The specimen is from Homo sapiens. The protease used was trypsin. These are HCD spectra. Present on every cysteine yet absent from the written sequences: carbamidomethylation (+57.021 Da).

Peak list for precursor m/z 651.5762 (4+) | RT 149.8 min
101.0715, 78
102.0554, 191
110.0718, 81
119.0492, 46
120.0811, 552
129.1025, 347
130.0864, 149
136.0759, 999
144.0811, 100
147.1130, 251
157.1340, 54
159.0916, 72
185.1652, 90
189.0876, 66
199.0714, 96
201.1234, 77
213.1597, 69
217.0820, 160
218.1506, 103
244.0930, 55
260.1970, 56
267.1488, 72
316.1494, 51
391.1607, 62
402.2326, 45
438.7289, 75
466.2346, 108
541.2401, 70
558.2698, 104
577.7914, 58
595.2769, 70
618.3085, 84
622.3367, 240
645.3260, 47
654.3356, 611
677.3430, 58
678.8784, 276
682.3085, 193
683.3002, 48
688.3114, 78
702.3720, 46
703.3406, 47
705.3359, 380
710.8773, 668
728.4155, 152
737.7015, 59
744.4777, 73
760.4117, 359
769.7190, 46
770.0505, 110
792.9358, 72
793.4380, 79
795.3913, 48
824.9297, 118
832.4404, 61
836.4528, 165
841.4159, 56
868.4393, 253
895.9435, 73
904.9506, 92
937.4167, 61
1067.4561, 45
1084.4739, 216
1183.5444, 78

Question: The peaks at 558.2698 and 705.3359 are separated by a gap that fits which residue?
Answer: The spacing comes out at 147.0661. That corresponds to phenylalanine (F), residue mass 147.0684.

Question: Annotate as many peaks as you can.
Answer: Y immonium 136.0759, y13 2+ 710.8773, y12 2+ 654.3356, F immonium 120.0811, b5 705.3359, y14 2+ 760.4117, y1-H2O 129.1025, y13-CH4SO 2+ 678.8784, y1 147.1130, y12-CH4SO 2+ 622.3367, b8 1084.4739, y6 682.3085, E immonium 102.0554, int SE 217.0820, y14-CH4SO 2+ 728.4155, y1-NH3 130.0864, y15 2+ 824.9297, y4 466.2346, b4 558.2698, y2 218.1506, int SE-H2O 199.0714, b15 2+ 904.9506, int VL-CO 185.1652, y6-CH4SO 618.3085, y15-CH4SO 2+ iso1 793.4380, Q immonium 101.0715, b5-NH3 688.3114, b9 1183.5444, y2-NH3 201.1234, b15-H2O 2+ 895.9435, y15-CH4SO 2+ 792.9358, W immonium 159.0916, b4-NH3 541.2401, y5 595.2769, int VL 213.1597, int SE-CO 189.0876, int DQF 391.1607, b7-H2O 937.4167, y8-CH4SO 832.4404, a5 677.3430, int DQ 244.0930, int SEV 316.1494, y7 795.3913, y12-H2O 2+ 645.3260, y4-CH4SO 402.2326, b8-NH3 1067.4561

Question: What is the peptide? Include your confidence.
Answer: KWDQFYSEVLGRPTTLSETM(+15.99)AK, 99%

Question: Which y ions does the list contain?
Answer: y1, y2, y4, y5, y6, y7, y12, y13, y14 and y15.